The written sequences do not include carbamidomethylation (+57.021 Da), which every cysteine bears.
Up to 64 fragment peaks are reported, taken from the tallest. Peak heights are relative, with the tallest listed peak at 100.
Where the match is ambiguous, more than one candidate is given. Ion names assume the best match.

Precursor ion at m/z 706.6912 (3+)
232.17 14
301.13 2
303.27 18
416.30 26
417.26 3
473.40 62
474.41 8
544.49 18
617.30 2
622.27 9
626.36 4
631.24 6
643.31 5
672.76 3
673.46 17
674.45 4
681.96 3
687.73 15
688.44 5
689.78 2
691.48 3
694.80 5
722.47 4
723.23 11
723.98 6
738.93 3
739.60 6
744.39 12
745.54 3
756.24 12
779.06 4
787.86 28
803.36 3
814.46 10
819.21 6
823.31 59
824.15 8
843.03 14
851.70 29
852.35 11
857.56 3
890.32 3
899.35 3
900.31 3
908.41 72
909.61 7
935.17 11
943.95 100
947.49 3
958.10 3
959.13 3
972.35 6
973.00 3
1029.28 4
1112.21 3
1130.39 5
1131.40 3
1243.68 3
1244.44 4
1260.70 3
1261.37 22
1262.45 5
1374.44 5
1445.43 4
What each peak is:
ion	m/z
y2	232.17
y3	303.27
y5	473.40
y6	544.49
y7	673.46
y8	744.39
y9	857.56
y14(2+)	681.96
y19(2+)	959.13
b3	301.13
b6	643.31
b7	756.24
b11	1130.39
b12	1261.37
b12(2+)	631.24
b13(2+)	687.73
b14(2+)	723.23
b15(2+)	787.86
b16(2+)	823.31
b18(2+)	908.41
b19(2+)	943.95
b6-17	626.36
b12-18	1243.68
b12-18(2+)	622.27
b15-18(2+)	779.06
b16-18(2+)	814.46
b19-18(2+)	935.17
y4 or b4	416.30
b17-18(2+) or y17-18(2+)	843.03
b17(2+) or y17(2+)	851.70
y5+i	474.41
y7+i	674.45
y8+i	745.54
b11+i	1131.40
b12+i	1262.45
Peptide: NSVDNLISDATMLAEAGIAGR
Assignment confidence: 0.99
Alternatives: none in contention
Mods: none
Precursor mass error: +4.5 ppm
Cleavages seen: 12 of 20
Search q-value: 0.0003
Neutral mass: 2117.052 Da
Residues whose order the peaks leave open: N1-S2, D4-L6, S8-T11, G17-I18, G20-R21

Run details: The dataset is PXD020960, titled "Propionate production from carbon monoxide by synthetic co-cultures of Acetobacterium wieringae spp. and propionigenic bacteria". Species listed for the study: Acetobacterium wieringae and Anaerotignum neopropionicum DSM 3847. Recorded for this sample: strain: Acetobacterium wieringae strain JM + Anaerotignum neopropionicum DSM 3847; material: cell pellet; treatment: carbon monoxide with 20 mM acetate; medium: basal medium with 1 mM formate, 0.1 g/L yeast extract, 20 mM acetate, CO/N2/CO2 (50:30:20) headspace; time: day 4; extract: SDS lysate, in-gel trypsin digest; fraction: gel slice 1. The sample was digested using trypsin. Instrument: LTQ Orbitrap, CID. Expect fragment mass errors of up to 0.5 m/z.